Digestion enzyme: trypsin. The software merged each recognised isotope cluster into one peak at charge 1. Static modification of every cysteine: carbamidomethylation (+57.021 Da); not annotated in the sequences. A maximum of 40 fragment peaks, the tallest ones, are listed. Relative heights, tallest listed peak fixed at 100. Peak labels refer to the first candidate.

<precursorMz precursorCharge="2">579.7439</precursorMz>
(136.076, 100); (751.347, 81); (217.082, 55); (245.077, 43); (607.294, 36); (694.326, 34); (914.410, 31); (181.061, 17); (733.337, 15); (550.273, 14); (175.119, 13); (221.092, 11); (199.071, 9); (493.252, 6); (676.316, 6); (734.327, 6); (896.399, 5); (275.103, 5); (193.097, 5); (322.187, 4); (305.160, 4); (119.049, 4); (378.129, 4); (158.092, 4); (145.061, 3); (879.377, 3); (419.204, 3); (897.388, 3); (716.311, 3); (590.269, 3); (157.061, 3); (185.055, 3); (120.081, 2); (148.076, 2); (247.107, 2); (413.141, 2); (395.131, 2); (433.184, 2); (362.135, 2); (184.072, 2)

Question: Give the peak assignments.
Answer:
ion	m/z
imm Y	136.076
y8	751.347
a2	217.082
b2	245.077
y6	607.294
y7	694.326
y9	914.410
y8-H2O	733.337
y5	550.273
y1	175.119
internal-YG	221.092
y4	493.252
y7-H2O	676.316
y8-NH3	734.327
y9-H2O	896.399
internal-YG-CO	193.097
y2	322.187
y2-NH3	305.160
y1-NH3	158.092
internal-GS	145.061
y3-NH3	419.204
y9-NH3	897.388
y6-NH3	590.269
imm F	120.081

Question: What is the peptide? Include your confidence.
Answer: DEYGSGGGNFR
Certainty: 99%
Alternative assignments: none in contention

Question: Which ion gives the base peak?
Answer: m/z 136.076 corresponds to imm Y, i.e. the immonium ion of tyrosine.